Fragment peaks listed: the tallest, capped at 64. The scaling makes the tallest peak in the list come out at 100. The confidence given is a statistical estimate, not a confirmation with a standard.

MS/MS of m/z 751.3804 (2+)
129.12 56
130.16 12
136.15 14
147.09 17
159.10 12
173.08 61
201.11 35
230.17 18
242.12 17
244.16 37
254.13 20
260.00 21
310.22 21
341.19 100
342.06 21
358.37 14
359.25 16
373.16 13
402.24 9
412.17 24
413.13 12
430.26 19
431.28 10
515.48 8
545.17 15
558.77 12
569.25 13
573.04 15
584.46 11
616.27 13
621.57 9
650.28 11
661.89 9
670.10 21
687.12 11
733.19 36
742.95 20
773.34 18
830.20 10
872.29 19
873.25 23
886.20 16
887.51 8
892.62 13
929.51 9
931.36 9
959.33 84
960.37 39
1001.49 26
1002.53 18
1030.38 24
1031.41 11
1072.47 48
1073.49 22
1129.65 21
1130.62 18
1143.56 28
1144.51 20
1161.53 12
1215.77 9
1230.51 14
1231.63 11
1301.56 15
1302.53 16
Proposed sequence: GSDIKDITVCEPPK (prob. 65%); alternatively GSDIKDLTVCEPPK (prob. 30%)
Neutral mass: 1500.746 Da
Labelled peaks, taking the likeliest candidate:
y3+: 341.19
y1-H2O+: 129.12
y2+: 244.16
b11-H2O+: 1143.56
y9+: 1001.49
b3+: 260.00
y10+: 1129.65
y9+ iso1: 1002.53
y7+: 773.34
y10+ iso1: 1130.62
y1+: 147.09
b3-H2O+: 242.12
b4+: 373.16
b6+: 616.27
b11+: 1161.53
b9+: 929.51

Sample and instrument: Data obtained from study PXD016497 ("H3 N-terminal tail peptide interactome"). This one is from Xenopus laevis. Recorded for this sample: material: egg extract; extract: biotinylated H3.3 N-terminal tail peptide pull-down, streptavidin beads. Cleaved with trypsin. For these measurements the instrument was Orbitrap Fusion and fragmentation was done by HCD. The fragment scans are low resolution (about ±0.5 m/z).